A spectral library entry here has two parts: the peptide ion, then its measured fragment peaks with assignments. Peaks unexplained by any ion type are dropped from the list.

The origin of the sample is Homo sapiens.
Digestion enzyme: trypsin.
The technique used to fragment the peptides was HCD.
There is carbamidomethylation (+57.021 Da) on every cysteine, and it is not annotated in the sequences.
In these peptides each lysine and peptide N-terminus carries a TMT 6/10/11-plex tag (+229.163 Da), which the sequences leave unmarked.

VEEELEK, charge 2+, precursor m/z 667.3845
102.06 | 1 [imm(E)]
230.17 | 100 [whole tag]
301.24 | 16 [a1]
329.24 | 12 [b1]
376.28 | 12 [y1]
430.29 | 5 [a2]
458.28 | 13 [b2]
505.32 | 6 [y2]
559.33 | 6 [a3]
587.32 | 11 [b3]
618.40 | 4 [y3]
688.37 | 9 [a4]
716.37 | 13 [b4]
747.44 | 2 [y4]
801.46 | 1 [a5]
829.45 | 3 [b5]
876.49 | 1 [y5]
958.48 | 2 [b6]
1005.53 | 2 [y6]
ID confidence: 99%

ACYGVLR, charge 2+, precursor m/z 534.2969
112.09 | 12 [imm(R-NH3)]
133.04 | 26 [imm(C(cam))]
136.08 | 43 [imm(Y)]
157.10 | 3 [int(GV)]
157.11 | 4 [y1-H2O]
158.09 | 27 [y1-NH3]
175.12 | 100 [y1]
221.09 | 8 [int(YG)]
230.17 | 64 [whole tag]
271.18 | 22 [y2-NH3]
273.21 | 14 [a1]
288.20 | 8 [y2]
296.11 | 20 [int(CY-CO)]
301.21 | 26 [b1]
320.16 | 9 [int(YGV)]
324.10 | 15 [int(CY)]
381.12 | 35 [int(CYG)]
427.27 | 4 [y4-NH3]
433.24 | 18 [a2]
444.29 | 10 [y4]
461.24 | 57 [b2]
480.19 | 6 [int(CYGV)]
596.31 | 15 [a3]
607.35 | 10 [y5]
624.30 | 27 [b3]
653.33 | 9 [a4]
681.32 | 81 [b4]
752.40 | 23 [a5]
767.38 | 9 [y6]
780.39 | 11 [b5]
ID confidence: 99%